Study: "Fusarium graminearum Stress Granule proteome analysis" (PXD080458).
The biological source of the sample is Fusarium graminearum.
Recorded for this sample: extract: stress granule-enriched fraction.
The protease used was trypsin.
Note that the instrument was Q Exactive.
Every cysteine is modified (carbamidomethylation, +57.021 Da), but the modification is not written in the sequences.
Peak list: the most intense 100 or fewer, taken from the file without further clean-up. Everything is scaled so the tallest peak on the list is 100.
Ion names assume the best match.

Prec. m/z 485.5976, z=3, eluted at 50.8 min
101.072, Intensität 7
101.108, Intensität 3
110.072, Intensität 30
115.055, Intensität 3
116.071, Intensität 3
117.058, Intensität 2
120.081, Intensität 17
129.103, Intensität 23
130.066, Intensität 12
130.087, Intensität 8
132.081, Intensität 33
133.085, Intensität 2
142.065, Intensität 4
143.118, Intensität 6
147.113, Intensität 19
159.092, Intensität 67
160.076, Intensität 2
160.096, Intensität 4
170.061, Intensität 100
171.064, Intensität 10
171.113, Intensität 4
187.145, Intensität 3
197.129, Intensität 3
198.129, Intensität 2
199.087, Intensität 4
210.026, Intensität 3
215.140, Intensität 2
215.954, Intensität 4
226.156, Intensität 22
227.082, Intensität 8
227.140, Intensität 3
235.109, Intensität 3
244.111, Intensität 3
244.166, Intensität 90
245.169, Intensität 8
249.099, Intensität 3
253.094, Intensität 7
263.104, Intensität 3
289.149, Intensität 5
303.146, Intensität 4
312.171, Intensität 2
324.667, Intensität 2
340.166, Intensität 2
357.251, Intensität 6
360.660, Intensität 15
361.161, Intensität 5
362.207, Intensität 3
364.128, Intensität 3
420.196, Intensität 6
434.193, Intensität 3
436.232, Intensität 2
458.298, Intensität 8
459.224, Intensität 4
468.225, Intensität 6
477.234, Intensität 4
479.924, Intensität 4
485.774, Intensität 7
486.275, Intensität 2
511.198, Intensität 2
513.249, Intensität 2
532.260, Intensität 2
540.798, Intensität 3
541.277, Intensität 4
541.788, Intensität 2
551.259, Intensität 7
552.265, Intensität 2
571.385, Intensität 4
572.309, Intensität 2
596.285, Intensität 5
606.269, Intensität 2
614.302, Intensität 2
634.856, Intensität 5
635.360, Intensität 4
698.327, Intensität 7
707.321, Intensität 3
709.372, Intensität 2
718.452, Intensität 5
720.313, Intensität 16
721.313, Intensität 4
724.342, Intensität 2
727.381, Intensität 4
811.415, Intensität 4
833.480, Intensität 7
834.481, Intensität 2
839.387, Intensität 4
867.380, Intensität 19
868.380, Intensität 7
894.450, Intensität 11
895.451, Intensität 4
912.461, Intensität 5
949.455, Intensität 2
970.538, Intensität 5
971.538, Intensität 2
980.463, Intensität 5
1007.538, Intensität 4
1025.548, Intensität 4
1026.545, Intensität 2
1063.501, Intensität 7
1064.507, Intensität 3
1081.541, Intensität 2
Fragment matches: 147.113 y1 +K, 244.166 y2 +P, 357.251 y3 +L, 458.298 y4 +T, 571.385 y5 +I, 718.452 y6 +F, 833.480 y7 +D, 970.538 y8 +H, 634.856 y11++ +GLQ, 244.111 b2 +WG, 129.103 y1-H2O, 130.087 y1-NH3, 226.156 y2-H2O, 227.140 y2-NH3, 540.798 y9-H2O++, 468.225 b4-NH3, 303.146 b5-NH3++, 720.313 b6-NH3, 360.660 b6-NH3++, 867.380 b7-NH3, 434.193 b7-NH3++, 980.463 b8-NH3, 479.924 parent-NH3+++, 143.118 int. GL-CO, 171.113 int. GL, 187.145 int. IT-CO, 197.129 int. IT-H2O, 215.140 int. IT, 235.109 int. DF-CO, 253.094 int. HD, 263.104 int. DF, 362.207 int. FIT, 436.232 int. GLQH, 477.234 int. DFIT, 513.249 int. HDFI, 101.072 Imm-Q, 101.108 Imm-K, 110.072 Imm-H, 120.081 Imm-F, 159.092 Imm-W, 160.096 Imm-W M+1, 245.169 y2 M+1, 361.161 b6-NH3++ M+1, 635.360 y11++ M+1, 721.313 b6-NH3 M+1, 834.481 y7 M+1, 868.380 b7-NH3 M+1, 971.538 y8 M+1
First choice: WGLQHDFITLPK
Estimated probability: 0.99
Competing matches: none found
Mods: none
Formula: C70H103N17O17
Monoisotopic mass: 1453.7718 Da
Precursor mass error: -0.6 ppm
Explained intensity: 59%
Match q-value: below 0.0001
Observed mass: 1453.771 Da
Residues whose order the peaks leave open: L3-Q4